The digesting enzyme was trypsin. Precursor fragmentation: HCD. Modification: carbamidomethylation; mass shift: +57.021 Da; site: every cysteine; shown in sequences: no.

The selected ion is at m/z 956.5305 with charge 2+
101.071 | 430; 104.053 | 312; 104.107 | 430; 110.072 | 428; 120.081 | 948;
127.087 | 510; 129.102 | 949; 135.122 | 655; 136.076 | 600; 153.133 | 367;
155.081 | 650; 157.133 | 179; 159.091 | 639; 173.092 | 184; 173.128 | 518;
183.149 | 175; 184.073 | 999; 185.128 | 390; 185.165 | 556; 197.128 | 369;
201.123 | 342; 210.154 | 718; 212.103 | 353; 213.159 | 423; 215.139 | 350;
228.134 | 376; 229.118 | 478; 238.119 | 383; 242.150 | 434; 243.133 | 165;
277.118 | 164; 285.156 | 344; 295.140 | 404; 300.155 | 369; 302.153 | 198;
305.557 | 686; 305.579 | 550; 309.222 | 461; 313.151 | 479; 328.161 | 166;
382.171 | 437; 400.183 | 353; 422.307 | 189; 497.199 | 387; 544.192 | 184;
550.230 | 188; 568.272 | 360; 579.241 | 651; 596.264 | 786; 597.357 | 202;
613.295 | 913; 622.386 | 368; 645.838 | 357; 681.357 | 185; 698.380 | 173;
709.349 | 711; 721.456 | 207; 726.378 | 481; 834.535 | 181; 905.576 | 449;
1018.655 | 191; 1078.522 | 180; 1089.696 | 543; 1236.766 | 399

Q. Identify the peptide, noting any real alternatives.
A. GPGTSFEFALAIVEALVGK(+6)
Probability: 0.99

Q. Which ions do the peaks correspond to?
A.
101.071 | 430 ?; 104.053 | 312 ?; 104.107 | 430 ?; 110.072 | 428 ?; 120.081 | 948 immonium F;
127.087 | 510 a2; 129.102 | 949 ?; 135.122 | 655 y1-H2O; 136.076 | 600 ?; 153.133 | 367 y1;
155.081 | 650 b2; 157.133 | 179 ?; 159.091 | 639 ?; 173.092 | 184 ?; 173.128 | 518 ?;
183.149 | 175 ?; 184.073 | 999 ?; 185.128 | 390 ?; 185.165 | 556 ?; 197.128 | 369 ?;
201.123 | 342 ?; 210.154 | 718 y2; 212.103 | 353 b3; 213.159 | 423 ?; 215.139 | 350 ?;
228.134 | 376 ?; 229.118 | 478 ?; 238.119 | 383 ?; 242.150 | 434 ?; 243.133 | 165 ?;
277.118 | 164 ?; 285.156 | 344 a4; 295.140 | 404 b4-H2O; 300.155 | 369 int(VEA); 302.153 | 198 ?;
305.557 | 686 ?; 305.579 | 550 ?; 309.222 | 461 y3; 313.151 | 479 b4; 328.161 | 166 ?;
382.171 | 437 b5-H2O; 400.183 | 353 b5; 422.307 | 189 y4; 497.199 | 387 ?; 544.192 | 184 ?;
550.230 | 188 ?; 568.272 | 360 ?; 579.241 | 651 ?; 596.264 | 786 ?; 597.357 | 202 ?;
613.295 | 913 ?; 622.386 | 368 y6; 645.838 | 357 ?; 681.357 | 185 ?; 698.380 | 173 ?;
709.349 | 711 ?; 721.456 | 207 y7; 726.378 | 481 ?; 834.535 | 181 y8; 905.576 | 449 y9;
1018.655 | 191 y10; 1078.522 | 180 b11; 1089.696 | 543 y11; 1236.766 | 399 y12

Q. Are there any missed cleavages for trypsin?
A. Missed sites: 0.

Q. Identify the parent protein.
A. Parkinson disease protein 7 homolog (Park7, Q99LX0), residues 157 to 175.

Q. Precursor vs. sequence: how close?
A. Error in ppm: +0.8 (calculated m/z 956.5297).